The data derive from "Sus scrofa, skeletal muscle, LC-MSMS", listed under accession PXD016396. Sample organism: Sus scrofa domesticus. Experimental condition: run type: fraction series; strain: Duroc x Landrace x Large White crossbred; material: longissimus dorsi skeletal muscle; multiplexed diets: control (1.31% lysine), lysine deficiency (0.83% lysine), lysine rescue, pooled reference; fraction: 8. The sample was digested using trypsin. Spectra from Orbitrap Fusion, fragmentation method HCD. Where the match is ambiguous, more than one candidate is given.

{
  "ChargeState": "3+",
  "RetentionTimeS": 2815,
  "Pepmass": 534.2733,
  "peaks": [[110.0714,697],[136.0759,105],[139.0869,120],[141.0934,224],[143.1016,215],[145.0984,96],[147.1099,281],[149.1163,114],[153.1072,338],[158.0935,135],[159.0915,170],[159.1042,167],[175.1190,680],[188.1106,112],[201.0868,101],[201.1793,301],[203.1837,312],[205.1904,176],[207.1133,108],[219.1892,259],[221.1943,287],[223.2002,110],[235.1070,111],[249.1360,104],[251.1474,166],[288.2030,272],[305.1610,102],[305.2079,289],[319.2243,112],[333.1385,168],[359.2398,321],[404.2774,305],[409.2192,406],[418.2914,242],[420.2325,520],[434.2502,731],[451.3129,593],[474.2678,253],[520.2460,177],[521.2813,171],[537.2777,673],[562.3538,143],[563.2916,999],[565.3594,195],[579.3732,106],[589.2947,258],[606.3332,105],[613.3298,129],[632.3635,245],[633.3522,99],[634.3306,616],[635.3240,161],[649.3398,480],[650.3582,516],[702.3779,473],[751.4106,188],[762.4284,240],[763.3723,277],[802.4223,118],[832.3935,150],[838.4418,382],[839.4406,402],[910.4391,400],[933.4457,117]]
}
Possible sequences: {"[iTRAQ8plex]-EEAESTLQSFR": "99%"}
Mods: an iTRAQ 8-plex tag on the N-terminus | Formula: C61[13C]7H109N18[15N]O25 | Precursor error: -4.1 ppm | Matched intensity: 39% | Order taken from the database: S9-F10
Assigned peaks:
ion	m/z
b2	563.2916
b1	434.2502
y1	175.1190
y4	537.2777
b3	634.3306
y5	650.3582
y3	409.2192
y7 M+1	839.4406
y7	838.4418
b4	763.3723
y5-H2O	632.3635
y6	751.4106
y4-NH3	520.2460
b5-H2O	832.3935
y1-NH3	158.0935
b6-H2O	933.4457
a3	606.3332
y2-NH3	305.1610
Another precursor seems to contribute: [iTRAQ8plex]-DTQIHLDDALR, charge 3, m/z 534.29; its peaks: y2 288.2030, y3 359.2398, y4 474.2678, y5 589.2947, b3 649.3398, y6 702.3779, b4 762.4284